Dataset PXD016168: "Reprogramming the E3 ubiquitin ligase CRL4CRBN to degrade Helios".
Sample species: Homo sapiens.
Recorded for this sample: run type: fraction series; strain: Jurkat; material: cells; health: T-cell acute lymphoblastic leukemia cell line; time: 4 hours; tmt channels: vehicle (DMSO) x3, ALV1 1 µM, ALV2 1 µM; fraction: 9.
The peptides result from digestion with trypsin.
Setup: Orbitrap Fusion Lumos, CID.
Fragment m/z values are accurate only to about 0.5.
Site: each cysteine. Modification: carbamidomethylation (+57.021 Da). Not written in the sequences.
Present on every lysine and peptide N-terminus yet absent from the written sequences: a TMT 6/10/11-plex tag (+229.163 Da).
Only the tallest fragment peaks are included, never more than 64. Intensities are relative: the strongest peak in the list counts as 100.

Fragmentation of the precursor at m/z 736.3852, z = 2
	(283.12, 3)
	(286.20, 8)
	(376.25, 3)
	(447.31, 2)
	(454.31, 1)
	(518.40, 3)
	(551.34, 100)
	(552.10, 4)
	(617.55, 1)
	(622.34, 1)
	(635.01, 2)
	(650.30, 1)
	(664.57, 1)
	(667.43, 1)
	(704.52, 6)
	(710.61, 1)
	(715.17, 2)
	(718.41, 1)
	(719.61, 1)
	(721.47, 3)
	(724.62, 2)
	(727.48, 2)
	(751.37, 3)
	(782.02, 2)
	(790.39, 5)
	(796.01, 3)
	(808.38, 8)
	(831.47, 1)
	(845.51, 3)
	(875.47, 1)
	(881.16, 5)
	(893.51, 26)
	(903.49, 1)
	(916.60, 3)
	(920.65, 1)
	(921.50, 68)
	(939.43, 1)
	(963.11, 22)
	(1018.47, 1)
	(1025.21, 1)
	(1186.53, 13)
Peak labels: y1 +K = 376.25; y5 = 921.50; b3 +SFS = 551.34; b5 +EQ = 808.38; y2-H2O = 518.40; b5-H2O = 790.39
Candidates:
#1 SFSEQQCK (low, 55%)
Observed mass: 1470.756 Da